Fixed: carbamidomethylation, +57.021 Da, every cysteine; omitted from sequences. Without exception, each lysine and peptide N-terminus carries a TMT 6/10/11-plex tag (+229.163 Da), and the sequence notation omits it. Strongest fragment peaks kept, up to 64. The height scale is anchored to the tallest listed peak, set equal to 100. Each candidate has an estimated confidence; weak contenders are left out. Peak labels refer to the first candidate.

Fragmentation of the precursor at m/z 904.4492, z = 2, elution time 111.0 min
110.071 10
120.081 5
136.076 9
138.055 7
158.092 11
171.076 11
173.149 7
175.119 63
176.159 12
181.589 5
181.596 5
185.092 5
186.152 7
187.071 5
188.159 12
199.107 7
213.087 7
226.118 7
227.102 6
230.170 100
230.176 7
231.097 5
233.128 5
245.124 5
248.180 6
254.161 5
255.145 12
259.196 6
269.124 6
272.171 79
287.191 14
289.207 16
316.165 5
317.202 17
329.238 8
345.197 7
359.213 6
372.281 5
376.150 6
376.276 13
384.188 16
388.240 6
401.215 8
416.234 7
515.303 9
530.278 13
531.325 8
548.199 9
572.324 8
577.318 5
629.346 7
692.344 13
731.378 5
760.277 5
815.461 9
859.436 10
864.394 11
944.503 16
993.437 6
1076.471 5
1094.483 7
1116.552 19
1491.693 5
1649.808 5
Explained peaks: 175.119: y1 +R, 401.215: y3 +PE, 815.461: y7, 944.503: y8 +E, 1116.552: y10 +GD, 1491.693: y13 +PYD, 317.202: b1 +S, 577.318: b3 +PY, 692.344: b4 +D, 864.394: b6 +GD, 993.437: b7 +E, 1094.483: b8 +T, 158.092: y1-17, 384.188: y3-17, 1076.471: b8-18, 289.207: a1, 376.150: int PYD, 548.199: int PYDGD, 136.076: immonium Y, 230.170: whole tag
Plausible peptides:
1) SPYDGDETLLSPER - strong, 95%
Chemical formula: C75[13C]4H123N18[15N]O29; Calculated monoisotopic mass: 1806.8839 Da; Precursor error: -0.0 ppm; Cleavages seen: 8 of 13; Protein: Queuine tRNA-ribosyltransferase catalytic subunit 1 (QTRT1, A0A8D1BVM9); Location: 129-142; Protein's organism: Sus scrofa; Measured neutral mass: 1806.884 Da

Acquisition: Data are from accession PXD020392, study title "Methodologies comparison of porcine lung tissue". The sample was prepared from Sus scrofa domesticus. Sample details: material: lung tissue; tmt mix: control and hydrogen sulfide inhalation lung samples; fraction: fraction 4. Protein digestion was performed with trypsin. MS instrument: Orbitrap Fusion Lumos | fragmentation: HCD.